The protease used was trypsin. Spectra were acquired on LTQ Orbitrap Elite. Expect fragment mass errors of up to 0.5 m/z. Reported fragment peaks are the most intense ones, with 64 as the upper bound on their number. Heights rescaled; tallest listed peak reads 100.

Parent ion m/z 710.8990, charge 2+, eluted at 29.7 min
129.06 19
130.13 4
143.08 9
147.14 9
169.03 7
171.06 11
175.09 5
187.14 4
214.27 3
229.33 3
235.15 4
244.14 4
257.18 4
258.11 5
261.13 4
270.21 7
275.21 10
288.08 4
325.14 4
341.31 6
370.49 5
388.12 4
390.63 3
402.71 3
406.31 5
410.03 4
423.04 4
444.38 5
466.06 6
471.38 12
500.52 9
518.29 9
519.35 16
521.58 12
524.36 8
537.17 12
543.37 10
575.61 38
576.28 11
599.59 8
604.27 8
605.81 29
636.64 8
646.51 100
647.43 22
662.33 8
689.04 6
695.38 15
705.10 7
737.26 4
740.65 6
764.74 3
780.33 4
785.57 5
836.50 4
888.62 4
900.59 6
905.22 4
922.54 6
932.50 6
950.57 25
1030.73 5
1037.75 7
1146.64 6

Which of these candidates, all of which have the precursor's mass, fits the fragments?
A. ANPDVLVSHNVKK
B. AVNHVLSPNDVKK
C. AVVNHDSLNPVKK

The peptide is AVVNHDSLNPVKK (C). Series b and y, matched ions: 5 for A, 10 for B and 16 for C.

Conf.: near certain
Matched peaks: y(1)-H2O at 129.06, a(2) at 143.08, y(1) at 147.14, b(2) at 171.06, y(2)-H2O at 257.18, b(3) at 270.21, y(2) at 275.21, y(4) at 471.38, y(9)^2 at 519.35, b(5) at 521.58, y(10)^2 at 576.28, a(7) at 695.38, y(7) at 785.57, b(8) at 836.50, y(8) at 900.59, a(9) at 922.54, b(9)-H2O at 932.50, b(9) at 950.57, y(9) at 1037.75, b(11) at 1146.64